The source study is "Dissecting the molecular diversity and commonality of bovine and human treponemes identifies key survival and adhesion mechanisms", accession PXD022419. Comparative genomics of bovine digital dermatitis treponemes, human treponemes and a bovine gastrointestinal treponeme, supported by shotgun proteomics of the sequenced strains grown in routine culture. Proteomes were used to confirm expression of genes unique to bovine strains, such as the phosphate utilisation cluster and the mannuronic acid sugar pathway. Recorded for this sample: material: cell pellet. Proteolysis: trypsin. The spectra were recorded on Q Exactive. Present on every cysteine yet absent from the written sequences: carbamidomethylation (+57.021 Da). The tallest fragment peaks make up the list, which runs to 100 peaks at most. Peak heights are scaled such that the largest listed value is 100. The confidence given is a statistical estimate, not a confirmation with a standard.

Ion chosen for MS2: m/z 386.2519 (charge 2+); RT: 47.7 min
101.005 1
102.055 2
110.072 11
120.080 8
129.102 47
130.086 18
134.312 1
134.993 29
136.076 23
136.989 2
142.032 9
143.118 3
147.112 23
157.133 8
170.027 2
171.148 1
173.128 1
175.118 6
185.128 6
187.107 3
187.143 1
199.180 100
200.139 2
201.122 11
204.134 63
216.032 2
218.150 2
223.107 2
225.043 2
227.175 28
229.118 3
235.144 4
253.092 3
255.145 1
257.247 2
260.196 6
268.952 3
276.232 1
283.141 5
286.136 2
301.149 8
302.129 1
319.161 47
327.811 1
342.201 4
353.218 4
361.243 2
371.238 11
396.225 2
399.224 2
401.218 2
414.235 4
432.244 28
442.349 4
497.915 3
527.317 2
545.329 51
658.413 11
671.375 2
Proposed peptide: IILLDGK - confident
Monoisotopic mass: 770.4902 Da
Precursor error: -1.2 ppm
Backbone bonds with an ion: 6 of 6
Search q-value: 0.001
Source protein: Restriction endonuclease (HMPREF9195_00200, A0AA87NT56)
Precursor neutral mass: 770.489 Da
Stretches of unproven order: none
Fragment annotation: 199.180 (a2), 204.134 (y2), 545.329 (y5), 129.102 (y1-H2O), 319.161 (y3), 227.175 (b2), 432.244 (y4), 147.112 (y1), 130.086 (y1-NH3), 658.413 (y6), 201.122 (int LD-CO), 301.149 (y3-H2O), 342.201 (int LLD), 414.235 (y4-H2O), 187.107 (y2-NH3), 229.118 (int LD), 527.317 (y5-H2O), 399.224 (int LLDG)